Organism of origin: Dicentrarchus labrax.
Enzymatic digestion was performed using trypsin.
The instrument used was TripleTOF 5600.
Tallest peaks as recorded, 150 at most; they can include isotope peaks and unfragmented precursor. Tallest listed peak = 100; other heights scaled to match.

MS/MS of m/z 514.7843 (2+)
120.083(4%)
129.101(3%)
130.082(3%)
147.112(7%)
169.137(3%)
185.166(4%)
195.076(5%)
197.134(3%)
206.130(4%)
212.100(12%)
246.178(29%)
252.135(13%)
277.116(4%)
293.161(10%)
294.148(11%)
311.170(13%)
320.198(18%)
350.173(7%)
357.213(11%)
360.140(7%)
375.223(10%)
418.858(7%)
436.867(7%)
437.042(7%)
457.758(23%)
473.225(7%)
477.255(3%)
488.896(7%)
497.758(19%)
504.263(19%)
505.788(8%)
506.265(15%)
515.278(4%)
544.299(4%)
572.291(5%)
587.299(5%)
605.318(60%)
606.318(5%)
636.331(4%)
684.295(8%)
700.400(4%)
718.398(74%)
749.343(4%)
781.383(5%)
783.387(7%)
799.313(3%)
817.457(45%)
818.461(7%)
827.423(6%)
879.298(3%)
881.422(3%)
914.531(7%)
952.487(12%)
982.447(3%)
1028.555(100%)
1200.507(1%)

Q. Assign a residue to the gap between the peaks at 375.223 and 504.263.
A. The distance between the peaks is 129.040, which fits the residue mass of glutamate (E), 129.043.

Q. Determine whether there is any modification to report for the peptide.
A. No, there is none to report.

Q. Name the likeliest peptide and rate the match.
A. NPVITEEVK
Est. probability: 0.99
Alternatives: -

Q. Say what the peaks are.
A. 129.10 is y1-18, 147.11 is y1, 195.08 is b2-17, 212.10 is b2, 246.18 is y2, 293.16 is b3-18, 294.15 is b3-17, 311.17 is b3, 357.21 is y3-18, 360.14 is int(TEE), 375.22 is y3, 457.76 is y8^2, 473.23 is int(ITEE), 504.26 is y4, 505.79 is prec-18^2, 506.27 is prec-17^2, 587.30 is y5-18, 605.32 is y5, 606.32 is y5 iso1, 636.33 is b6-18, 700.40 is y6-18, 718.40 is y6, 783.39 is b7, 817.46 is y7, 818.46 is y7 iso1, 914.53 is y8, 1028.56 is prec

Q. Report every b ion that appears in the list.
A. b2, b3 and b7.

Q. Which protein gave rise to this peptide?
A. Titin (A0A8P4FY84), residues 7302 to 7310.

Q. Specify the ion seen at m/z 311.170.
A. You are looking at b3 at m/z 311.170, which corresponds to the first 3 residues (NPV), charge 1+.

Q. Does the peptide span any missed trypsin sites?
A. None present.